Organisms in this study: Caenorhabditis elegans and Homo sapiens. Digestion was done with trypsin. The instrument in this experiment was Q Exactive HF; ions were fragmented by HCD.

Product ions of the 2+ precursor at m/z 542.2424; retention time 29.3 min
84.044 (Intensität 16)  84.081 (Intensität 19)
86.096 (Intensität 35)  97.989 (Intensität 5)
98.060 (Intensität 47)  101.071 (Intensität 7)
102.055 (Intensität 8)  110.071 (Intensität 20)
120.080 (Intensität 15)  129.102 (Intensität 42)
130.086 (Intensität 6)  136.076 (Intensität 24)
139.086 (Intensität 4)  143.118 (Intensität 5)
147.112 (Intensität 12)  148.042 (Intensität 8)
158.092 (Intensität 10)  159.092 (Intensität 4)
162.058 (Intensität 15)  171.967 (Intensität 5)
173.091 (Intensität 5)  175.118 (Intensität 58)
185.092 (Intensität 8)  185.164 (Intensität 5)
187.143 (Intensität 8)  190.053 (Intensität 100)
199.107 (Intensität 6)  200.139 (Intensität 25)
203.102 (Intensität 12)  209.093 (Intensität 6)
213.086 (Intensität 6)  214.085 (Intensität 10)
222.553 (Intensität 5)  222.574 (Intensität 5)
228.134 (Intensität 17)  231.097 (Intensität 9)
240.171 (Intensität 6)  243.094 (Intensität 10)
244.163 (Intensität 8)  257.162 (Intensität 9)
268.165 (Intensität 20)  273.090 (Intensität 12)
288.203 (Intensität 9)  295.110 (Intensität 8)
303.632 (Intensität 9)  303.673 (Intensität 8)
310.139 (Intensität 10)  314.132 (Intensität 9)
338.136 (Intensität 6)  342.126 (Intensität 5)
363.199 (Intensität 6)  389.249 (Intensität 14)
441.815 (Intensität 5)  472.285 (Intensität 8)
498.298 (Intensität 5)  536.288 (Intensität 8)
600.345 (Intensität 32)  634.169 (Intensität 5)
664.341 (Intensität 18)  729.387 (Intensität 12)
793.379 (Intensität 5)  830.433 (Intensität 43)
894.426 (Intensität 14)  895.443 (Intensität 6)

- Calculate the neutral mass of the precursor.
  Mass (neutral) 1082.470 Da, computed as (m/z − 1.00728) × 2.

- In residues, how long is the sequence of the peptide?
  The peptide is 8 residues long.

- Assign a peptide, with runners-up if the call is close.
  [Acetyl]-M[Oxidation]TEQM[Oxidation]TLR [0.99]

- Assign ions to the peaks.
  y1 +R 175.118 | y2 +L 288.203 | y3 +T 389.249 | y4 +M[Oxidation] 536.288 | y5 +Q 664.341 | y6 +E 793.379 | y7 +T 894.426 | b1 +[Acetyl]-M[Oxidation] 190.053 | y1-NH3 158.092 | y4-CH4SO 472.285 | y5-CH4SO 600.345 | y6-CH4SO 729.387 | y7-CH4SO 830.433 | b2-H2O 273.090 | a1 162.058 | imm E-H2O 84.044 | imm L/I 86.096 | imm Q 101.071 | imm E 102.055

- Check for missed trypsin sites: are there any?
  Zero.

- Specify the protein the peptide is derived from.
  Small ribosomal subunit protein RACK1 (RACK1, P63244, Homo sapiens), residues 1 to 8.

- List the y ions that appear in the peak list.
  y1, y2, y3, y4, y5, y6 and y7.